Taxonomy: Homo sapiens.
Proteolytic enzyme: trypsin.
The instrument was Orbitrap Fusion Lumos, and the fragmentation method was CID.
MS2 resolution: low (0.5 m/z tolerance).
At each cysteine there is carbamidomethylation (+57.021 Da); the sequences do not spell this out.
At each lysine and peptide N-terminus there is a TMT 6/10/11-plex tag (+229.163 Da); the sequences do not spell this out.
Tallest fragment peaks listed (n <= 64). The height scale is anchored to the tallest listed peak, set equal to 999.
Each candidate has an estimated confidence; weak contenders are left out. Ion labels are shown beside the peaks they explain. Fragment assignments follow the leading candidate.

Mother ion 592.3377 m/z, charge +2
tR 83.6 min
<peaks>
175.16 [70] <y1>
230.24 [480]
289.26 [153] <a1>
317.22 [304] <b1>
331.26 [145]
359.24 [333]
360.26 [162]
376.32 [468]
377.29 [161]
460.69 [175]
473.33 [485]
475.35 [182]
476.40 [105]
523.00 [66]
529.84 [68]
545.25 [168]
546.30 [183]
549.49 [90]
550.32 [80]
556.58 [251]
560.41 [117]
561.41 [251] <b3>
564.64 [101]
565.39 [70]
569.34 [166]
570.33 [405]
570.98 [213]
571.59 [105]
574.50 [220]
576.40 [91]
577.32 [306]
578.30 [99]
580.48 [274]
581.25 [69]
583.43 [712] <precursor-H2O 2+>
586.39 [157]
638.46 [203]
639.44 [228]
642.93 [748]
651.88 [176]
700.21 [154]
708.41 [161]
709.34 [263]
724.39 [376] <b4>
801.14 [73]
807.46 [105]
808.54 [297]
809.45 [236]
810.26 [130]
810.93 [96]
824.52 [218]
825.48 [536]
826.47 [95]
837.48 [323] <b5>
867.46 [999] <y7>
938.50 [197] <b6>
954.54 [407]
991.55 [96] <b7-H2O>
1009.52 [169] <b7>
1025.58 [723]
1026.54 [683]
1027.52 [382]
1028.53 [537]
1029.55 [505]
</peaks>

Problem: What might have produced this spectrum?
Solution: SPFYLTAR (98%)

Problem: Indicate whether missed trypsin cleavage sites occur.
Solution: Missed sites: 0.

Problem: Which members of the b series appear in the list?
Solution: b1, b3, b4, b5, b6 and b7.

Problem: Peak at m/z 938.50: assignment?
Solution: What appears at m/z 938.50 is b6, namely the first 6 residues (SPFYLT), charge 1+.